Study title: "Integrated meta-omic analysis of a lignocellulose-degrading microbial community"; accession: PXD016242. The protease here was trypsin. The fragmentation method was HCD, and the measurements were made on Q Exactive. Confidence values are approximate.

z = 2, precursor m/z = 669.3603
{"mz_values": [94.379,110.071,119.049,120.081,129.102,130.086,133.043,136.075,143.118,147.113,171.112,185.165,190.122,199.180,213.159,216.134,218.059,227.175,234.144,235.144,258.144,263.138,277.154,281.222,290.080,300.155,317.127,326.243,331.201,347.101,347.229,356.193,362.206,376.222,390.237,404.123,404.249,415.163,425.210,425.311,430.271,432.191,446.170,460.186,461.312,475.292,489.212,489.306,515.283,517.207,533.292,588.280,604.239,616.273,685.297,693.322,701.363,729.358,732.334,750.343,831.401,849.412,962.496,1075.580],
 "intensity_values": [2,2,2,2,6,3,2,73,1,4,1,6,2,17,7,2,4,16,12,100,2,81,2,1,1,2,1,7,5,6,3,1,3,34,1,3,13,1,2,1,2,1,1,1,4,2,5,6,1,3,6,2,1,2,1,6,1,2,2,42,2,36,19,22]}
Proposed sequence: YVLLVGC(+57.02)EGLSK
Reliability: 99%
Precursor error: -0.0 ppm | Protein: Beta-ketoacyl-[acyl-carrier-protein] synthase III (fabH, A3DDZ1) | Position in protein: 137-148 | Protein's organism: Acetivibrio thermocellus | Measured neutral mass: 1336.706 Da
Ion assignments:
mz,ion
129.102,y1-H2O
130.086,y1-NH3
133.043,imm C(cam)
136.075,imm Y
143.118,internal-GL-CO
147.113,y1
171.112,internal-GL
185.165,internal-VL-CO
199.180,internal-LL-CO
213.159,internal-VL
216.134,y2-H2O
218.059,internal-GC(+57.02)
227.175,internal-LL
234.144,y2
235.144,a2
258.144,internal-GLS
263.138,b2
290.080,internal-C(+57.02)E
300.155,internal-EGL
317.127,internal-VGC(+57.02)
326.243,internal-VLL
347.101,internal-GC(+57.02)E
347.229,y3
376.222,b3
404.123,internal-GC(+57.02)EG
404.249,y4
425.210,y8 2+
425.311,internal-VLLV
446.170,internal-VGC(+57.02)E
460.186,internal-C(+57.02)EGL
461.312,a4
489.306,b4
515.283,y5-H2O
533.292,y5
693.322,y6
732.334,y7-H2O
750.343,y7
831.401,y8-H2O
849.412,y8
962.496,y9
1075.580,y10